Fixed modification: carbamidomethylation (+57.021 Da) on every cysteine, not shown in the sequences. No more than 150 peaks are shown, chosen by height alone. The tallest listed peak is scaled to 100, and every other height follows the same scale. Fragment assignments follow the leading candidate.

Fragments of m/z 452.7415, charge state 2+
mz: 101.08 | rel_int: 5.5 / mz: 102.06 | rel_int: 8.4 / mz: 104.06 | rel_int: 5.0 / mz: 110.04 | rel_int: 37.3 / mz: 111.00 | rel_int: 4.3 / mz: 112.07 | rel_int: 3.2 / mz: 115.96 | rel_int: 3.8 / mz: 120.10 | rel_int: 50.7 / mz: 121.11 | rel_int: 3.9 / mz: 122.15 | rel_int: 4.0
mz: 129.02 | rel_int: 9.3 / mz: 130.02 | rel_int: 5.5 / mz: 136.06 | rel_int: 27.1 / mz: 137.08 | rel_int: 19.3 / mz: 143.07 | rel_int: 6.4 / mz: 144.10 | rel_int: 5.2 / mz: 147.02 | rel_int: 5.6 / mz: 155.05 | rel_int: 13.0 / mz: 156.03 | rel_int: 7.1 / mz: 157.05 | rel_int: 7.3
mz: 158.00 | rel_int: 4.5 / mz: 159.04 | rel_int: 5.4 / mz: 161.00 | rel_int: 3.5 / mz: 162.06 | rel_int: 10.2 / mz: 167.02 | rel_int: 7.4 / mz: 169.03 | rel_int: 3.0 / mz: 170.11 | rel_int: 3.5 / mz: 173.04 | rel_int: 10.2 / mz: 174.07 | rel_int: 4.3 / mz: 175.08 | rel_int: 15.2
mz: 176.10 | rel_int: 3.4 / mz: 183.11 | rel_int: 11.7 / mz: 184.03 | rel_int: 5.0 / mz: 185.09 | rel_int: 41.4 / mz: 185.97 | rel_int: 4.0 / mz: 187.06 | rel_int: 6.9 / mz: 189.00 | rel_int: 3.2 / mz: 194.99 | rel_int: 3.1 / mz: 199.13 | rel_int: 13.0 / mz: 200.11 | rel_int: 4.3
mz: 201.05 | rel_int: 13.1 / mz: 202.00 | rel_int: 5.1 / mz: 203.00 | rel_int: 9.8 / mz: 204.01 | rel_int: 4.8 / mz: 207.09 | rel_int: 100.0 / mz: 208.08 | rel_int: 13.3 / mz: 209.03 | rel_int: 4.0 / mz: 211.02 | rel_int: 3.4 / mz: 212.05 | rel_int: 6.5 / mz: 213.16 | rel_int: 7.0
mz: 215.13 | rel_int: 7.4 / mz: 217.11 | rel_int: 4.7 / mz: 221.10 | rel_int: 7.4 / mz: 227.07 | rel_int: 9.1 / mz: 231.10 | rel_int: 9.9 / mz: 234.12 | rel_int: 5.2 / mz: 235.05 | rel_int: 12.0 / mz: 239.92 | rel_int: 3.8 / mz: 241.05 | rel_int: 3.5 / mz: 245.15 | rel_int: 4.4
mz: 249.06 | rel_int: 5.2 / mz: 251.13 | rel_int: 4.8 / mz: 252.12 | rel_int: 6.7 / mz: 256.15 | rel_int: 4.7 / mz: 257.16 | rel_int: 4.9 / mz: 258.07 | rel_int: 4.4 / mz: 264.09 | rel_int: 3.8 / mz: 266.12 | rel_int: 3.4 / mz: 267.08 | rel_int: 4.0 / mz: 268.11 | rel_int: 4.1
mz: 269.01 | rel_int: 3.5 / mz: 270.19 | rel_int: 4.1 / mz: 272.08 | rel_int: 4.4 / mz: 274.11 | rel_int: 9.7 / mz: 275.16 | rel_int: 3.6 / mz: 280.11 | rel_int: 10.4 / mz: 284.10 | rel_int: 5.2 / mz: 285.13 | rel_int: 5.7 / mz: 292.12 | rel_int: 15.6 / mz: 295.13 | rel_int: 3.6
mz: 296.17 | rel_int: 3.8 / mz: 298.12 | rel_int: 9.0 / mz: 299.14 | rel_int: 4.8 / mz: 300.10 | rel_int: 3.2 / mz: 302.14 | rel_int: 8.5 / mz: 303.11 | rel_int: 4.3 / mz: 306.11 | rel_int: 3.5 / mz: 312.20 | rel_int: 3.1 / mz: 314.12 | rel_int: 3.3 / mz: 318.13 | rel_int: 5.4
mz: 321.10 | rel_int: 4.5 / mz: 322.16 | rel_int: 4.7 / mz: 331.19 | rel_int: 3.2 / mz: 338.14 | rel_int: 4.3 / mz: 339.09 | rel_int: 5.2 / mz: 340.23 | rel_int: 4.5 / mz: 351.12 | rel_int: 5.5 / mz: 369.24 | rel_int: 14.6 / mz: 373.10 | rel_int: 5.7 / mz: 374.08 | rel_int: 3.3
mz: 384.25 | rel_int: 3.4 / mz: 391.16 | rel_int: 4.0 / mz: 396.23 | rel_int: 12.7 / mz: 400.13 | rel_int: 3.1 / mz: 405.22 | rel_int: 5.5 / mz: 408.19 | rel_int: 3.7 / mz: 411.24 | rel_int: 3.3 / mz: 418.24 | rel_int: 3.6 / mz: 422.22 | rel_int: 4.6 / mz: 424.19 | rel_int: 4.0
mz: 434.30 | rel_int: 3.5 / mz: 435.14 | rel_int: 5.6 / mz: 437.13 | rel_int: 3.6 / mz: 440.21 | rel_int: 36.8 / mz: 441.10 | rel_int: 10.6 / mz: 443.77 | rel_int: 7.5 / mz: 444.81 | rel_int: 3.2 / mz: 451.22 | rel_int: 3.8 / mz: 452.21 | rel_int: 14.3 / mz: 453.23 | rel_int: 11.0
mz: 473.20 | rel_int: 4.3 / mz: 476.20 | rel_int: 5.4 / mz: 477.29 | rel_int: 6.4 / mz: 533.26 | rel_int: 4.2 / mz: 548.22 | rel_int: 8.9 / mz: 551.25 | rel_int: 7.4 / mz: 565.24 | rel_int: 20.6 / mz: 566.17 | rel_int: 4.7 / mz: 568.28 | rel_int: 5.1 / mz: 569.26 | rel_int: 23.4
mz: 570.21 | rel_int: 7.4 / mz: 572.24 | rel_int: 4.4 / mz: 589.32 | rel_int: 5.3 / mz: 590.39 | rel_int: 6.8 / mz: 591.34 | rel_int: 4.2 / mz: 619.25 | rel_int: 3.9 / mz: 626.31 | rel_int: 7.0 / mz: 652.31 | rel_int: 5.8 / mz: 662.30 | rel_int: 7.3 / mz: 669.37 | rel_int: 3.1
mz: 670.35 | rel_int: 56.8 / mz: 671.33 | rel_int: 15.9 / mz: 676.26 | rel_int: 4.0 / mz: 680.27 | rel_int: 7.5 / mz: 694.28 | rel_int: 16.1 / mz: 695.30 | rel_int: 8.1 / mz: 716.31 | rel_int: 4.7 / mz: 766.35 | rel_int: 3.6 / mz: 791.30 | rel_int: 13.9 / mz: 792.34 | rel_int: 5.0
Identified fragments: 185.09 [y1+ +R(+10)]; 298.12 [y2+ +I]; 369.24 [y3+ +A]; 440.21 [y4+ +A]; 569.26 [y5+ +E]; 670.35 [y6+ +T]; 235.05 [b2+ +SF]; 280.11 [y2-H2O+]; 551.25 [y5-H2O+]; 652.31 [y6-H2O+]; 318.13 [b3-H2O+]; 207.09 [a2+]; 120.10 [immonium F]; 441.10 [y4+ 13C]; 570.21 [y5+ 13C]; 671.33 [y6+ 13C]
Proposed peptide: SFTEAAIR(+10) (confident)
Modifications: a heavy SILAC label on R8; Molecular formula: C33[13C]6H63N7[15N]4O13; Mass error: -0.6 ppm; Explained intensity: 32%; Source protein: Afadin- and alpha-actinin-binding protein (SSX2IP, Q9Y2D8); Residues: 452-459; Taxon: Homo sapiens; Observed mass: 903.468 Da; Residues whose order the peaks leave open: S1-F2

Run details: The sample was obtained from Homo sapiens. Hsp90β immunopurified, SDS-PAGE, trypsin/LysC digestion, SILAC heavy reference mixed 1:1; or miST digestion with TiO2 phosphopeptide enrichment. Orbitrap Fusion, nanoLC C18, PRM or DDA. The instrument was Orbitrap Fusion. Fragments were measured at unit resolution, so match them within 0.5 m/z.